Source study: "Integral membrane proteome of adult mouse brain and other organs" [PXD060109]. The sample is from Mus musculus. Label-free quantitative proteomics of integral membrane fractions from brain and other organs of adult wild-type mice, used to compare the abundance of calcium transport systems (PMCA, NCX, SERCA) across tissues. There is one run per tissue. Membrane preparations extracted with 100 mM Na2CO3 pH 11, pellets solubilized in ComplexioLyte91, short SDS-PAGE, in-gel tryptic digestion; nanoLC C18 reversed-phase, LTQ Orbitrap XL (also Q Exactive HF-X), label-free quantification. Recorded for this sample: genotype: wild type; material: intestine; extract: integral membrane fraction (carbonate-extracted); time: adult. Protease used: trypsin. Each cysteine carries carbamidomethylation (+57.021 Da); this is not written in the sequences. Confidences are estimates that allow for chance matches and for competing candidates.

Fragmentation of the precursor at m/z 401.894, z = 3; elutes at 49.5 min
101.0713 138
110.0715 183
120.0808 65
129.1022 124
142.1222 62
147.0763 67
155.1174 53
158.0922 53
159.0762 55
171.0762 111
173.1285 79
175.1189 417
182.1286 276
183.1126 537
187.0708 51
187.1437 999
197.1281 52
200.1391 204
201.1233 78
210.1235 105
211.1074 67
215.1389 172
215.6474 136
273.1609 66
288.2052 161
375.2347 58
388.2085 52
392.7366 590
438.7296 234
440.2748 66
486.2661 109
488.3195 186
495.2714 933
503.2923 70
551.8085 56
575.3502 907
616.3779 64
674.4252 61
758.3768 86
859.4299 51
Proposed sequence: TILTTEDRVR (prob. 99%)
Modifications: none
Theoretical neutral mass: 1202.6619 Da
Intensity explained: 44%
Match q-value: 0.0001
Protein: Flavin-containing monooxygenase 5 (Fmo5, P97872)
Position in protein: 487-496
Neutral mass: 1202.660 Da
Residues the ladder does not order: T5-E6, R8-V9
Peak labels: 187.1437 is a2, 495.2714 is y8++, 175.1189 is y1, 438.7296 is y7++, 215.1389 is b2, 215.6474 is y3++, 486.2661 is y8-H2O++, 758.3768 is y6-NH3, 273.1609 is y4++, 551.8085 is y9++, 158.0922 is y1-NH3, 388.2085 is y6++, 197.1281 is b2-H2O, 859.4299 is y7-NH3